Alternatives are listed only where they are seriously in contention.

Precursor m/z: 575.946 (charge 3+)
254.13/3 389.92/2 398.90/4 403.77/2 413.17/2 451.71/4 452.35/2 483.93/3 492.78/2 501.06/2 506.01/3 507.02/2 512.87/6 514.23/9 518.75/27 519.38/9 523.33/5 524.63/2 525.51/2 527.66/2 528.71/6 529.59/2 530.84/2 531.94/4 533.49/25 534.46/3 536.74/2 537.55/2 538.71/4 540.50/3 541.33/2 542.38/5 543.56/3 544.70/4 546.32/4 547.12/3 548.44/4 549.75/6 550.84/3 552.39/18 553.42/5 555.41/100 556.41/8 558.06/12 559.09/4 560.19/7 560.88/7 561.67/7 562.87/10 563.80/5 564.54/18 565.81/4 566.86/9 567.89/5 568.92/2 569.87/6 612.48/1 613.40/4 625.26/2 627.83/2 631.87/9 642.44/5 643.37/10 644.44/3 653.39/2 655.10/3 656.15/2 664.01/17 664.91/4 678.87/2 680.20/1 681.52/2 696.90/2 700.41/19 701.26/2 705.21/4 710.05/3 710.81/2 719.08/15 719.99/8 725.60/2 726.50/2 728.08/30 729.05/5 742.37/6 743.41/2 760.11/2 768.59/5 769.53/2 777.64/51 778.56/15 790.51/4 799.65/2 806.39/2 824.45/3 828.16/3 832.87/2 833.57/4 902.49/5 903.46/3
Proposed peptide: ATVQTHSVC(+57.02)VTEHEK (near certain)
Cleavages seen: 8 of 14 | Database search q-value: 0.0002 | Taxon: Chlamydomonas reinhardtii | Precursor neutral mass: 1724.816 Da | Residues whose order the peaks leave open: T5-V8, T11-E12, H13-K15
Labelled peaks: {"777.64": "y13(2+)", "728.08": "y12(2+)", "518.75": "y13(3+)", "533.49": "b10-H2O(2+)", "552.39": "y14(3+)", "664.01": "y11(2+)", "719.08": "y12-H2O(2+)", "643.37": "y5", "742.37": "y6", "902.49": "y7", "903.46": "y7 isotope", "644.44": "y5 isotope", "824.45": "b8", "743.41": "y6 isotope", "413.17": "y3"}

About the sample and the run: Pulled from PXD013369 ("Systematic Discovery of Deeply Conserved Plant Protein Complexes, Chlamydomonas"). Material from Chlamydomonas reinhardtii was analysed. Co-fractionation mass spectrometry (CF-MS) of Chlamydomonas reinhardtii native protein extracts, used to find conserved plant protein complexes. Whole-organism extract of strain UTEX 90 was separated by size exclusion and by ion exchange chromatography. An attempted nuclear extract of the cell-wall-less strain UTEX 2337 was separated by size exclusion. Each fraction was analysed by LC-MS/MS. The proteins underwent trypsin digestion. MS2 resolution: low (0.5 m/z tolerance).